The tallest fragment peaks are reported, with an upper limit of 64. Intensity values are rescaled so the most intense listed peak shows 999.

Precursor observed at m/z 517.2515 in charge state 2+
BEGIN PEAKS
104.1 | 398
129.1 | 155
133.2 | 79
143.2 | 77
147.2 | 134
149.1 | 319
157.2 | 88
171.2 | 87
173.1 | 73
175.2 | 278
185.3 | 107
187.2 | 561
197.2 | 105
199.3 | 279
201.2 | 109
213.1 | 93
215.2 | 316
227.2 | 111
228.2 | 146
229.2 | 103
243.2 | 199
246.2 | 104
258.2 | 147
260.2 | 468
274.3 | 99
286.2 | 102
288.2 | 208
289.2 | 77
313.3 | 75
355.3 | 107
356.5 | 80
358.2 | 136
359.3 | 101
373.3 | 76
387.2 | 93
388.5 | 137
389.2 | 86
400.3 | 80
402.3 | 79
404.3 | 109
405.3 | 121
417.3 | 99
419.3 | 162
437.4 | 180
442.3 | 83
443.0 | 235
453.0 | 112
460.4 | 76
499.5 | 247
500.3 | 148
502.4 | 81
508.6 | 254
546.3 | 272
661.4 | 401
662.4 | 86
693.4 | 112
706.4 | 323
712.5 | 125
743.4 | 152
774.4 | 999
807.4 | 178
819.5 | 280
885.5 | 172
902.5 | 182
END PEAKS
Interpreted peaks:
y(1): 175.2
y(2): 288.2
y(3): 417.3
y(4): 546.3
y(5): 661.4
y(6): 774.4
y(7): 902.5
b(2): 260.2
b(3): 373.3
y(1)-H2O: 157.2
y(3)-NH3: 400.3
y(7)-NH3: 885.5
b(2)-NH3: 243.2
b(3)-H2O: 355.3
a(4): 460.4
prec-H2O^2: 508.6
y(5) 13C: 662.4
Candidate: MQLDEELR
Match confidence: 0.99
Modified residues: none
Chemical formula: C42H72N12O16S
Precursor mass error: -2.5 ppm
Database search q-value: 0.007
Measured neutral mass: 1032.488 Da

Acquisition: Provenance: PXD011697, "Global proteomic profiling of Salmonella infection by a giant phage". The sample: organism: Salmonella enterica serovar Typhimurium; material: cells; medium: M9CA medium with glucose. Digestion was done with trypsin. Instrument used: Orbitrap Fusion Lumos. Fragments were measured at unit resolution, so match them within 0.5 m/z.